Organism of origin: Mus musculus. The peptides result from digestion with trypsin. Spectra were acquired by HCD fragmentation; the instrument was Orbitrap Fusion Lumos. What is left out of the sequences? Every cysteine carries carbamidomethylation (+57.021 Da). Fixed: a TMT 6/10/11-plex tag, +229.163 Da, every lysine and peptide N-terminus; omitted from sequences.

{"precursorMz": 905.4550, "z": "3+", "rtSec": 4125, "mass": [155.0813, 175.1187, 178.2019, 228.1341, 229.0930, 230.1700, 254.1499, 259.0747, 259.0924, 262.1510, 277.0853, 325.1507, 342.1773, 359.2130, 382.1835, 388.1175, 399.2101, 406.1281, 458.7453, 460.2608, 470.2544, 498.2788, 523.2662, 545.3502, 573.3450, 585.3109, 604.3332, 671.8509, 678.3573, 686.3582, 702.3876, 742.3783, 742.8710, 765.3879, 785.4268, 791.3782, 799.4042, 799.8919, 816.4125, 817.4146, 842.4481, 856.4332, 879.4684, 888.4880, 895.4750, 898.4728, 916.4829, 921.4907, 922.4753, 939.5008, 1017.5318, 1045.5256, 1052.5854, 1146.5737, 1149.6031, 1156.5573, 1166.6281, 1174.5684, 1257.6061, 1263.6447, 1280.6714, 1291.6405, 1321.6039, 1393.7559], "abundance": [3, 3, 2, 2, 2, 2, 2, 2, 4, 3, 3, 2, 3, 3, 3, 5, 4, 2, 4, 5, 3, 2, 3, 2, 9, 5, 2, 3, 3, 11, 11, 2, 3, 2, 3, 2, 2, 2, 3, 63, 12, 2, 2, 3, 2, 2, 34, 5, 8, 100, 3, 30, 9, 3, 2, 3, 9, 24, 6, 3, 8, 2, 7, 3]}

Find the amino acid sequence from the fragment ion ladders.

Precursor (3+) at m/z 905.4550: neutral mass 2713.343 Da.

y ladder as read from the C-terminus, with water plus a proton (19.018) as the base:
y1 175.1187: +156.1009 = R
y2 262.1510: +87.0323 = S
y3 399.2101: +137.0591 = H
y4 498.2788: +99.0687 = V
y5 585.3109: +87.0321 = S
y6 686.3582: +101.0473 = T
y7 785.4268: +99.0686 = V
y8 842.4481: +57.0213 = G
y9 939.5008: +97.0527 = P
y10 1052.5854: +113.0846 = L/I
y11 1166.6281: +114.0427 = N
y12 1280.6714: +114.0433 = N
y13 1393.7559: +113.0845 = L/I
MH+ - last y ion: 1320.59 = unidentified residues

The b series is read from the N-terminus and starts from a proton (1.007):
b1 359.2130: +358.2057 = E with the terminal +229.16
b2 460.2608: +101.0478 = T
b3 573.3450: +113.0842 = L/I
b4 702.3876: +129.0426 = E
b5 817.4146: +115.0270 = D
b6 916.4829: +99.0683 = V
b7 1045.5256: +129.0427 = E
b8 1174.5684: +129.0428 = E
b9 1321.6039: +147.0355 = M(+15.99)

Record: peptide ETIEDVEEM(ox)LNNLPGVTSVHSR, matched; mass 2713.343 Da, calculated. Telling L from I takes more than these masses.

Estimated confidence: almost certain
Assignments:
int(PG) 155.0813
y1 175.1187
int(LN) 228.1341
int(NN) 229.0930
whole tag 230.1700
int(PGV) 254.1499
int(EM(ox)-H2O) 259.0747
int(EE) 259.0924
y2 262.1510
int(EM(ox)) 277.0853
int(LNN) 342.1773
b1 359.2130
y3-NH3 382.1835
int(EEM(ox)-H2O) 388.1175
y3 399.2101
int(EEM(ox)) 406.1281
b2 460.2608
y9++ 470.2544
y4 498.2788
a3 545.3502
b3 573.3450
y5 585.3109
y6 686.3582
b4 702.3876
y7 785.4268
b5-H2O 799.4042
b5 817.4146
y8 842.4481
a6 888.4880
b6-H2O 898.4728
b6 916.4829
y9-H2O 921.4907
y9-NH3 922.4753
y9 939.5008
a7 1017.5318
b7 1045.5256
y10 1052.5854
a8 1146.5737
y11-NH3 1149.6031
b8-H2O 1156.5573
y11 1166.6281
b8 1174.5684
b9-CH4SO 1257.6061
y12-NH3 1263.6447
y12 1280.6714
b9 1321.6039
y13 1393.7559